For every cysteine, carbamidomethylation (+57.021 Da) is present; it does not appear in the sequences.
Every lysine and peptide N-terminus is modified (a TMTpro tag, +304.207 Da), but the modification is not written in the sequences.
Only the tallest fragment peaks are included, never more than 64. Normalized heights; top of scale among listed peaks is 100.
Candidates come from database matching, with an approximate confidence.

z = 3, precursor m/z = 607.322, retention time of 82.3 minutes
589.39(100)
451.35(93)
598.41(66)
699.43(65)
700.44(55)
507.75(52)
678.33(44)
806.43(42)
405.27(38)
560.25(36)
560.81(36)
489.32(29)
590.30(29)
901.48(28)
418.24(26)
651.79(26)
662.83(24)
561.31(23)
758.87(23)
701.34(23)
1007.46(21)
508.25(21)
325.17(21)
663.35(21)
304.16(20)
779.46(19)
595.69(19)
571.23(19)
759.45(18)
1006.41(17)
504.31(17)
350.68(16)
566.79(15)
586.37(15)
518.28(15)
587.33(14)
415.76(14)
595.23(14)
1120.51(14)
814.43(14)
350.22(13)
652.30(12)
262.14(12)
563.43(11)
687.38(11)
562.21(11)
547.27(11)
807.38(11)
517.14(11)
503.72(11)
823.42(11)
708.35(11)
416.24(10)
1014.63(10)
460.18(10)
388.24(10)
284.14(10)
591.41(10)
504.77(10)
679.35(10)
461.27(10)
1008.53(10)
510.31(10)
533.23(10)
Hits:
* LPEGEALQCLTER (almost certain)
Formula: C71[13C]7H131N19[15N]2O26S | Calculated monoisotopic mass: 1818.9470 Da | Intensity explained: 40% | Backbone bonds with an ion: 9 of 12 | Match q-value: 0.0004 | Precursor neutral mass: 1818.944 Da | Residues whose order the peaks leave open: P2-G4, E5-A6
Labelled peaks:
304.16: y(2)
405.27: y(3)
418.24: b(1)
451.35: b(6)++
460.18: y(7)++
507.75: b(7)++
518.28: y(4)
560.25: y(9)++
651.79: b(9)++
678.33: y(5)
679.35: y(5) 13C
699.43: b(10)-H2O++
708.35: b(10)++
758.87: b(11)++
806.43: y(6)
807.38: y(6) 13C
814.43: b(12)-H2O++
823.42: b(12)++
901.48: b(6)
1014.63: b(7)

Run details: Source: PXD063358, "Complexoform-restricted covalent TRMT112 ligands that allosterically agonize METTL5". Sample source (organism): Homo sapiens. Conditions of this sample: strain: Ramos; material: cells; extract: streptavidin enrichment of probe-labelled proteins (protein-directed ABPP); method: TMT multiplex, MS3, Orbitrap; multiplexed conditions: DMSO or competitors FWG-1A, FWG-1B, FWG-2A, FWG-2B (50 µM, 3 h) followed by alkyne probes FWG-3A, FWG-3B, FWG-4A, FWG-4B (10 µM, 1 h); fraction: 05. The protease used was trypsin. How were the ions fragmented? By CID. Low-resolution MS/MS; allow 0.5 m/z on fragment masses.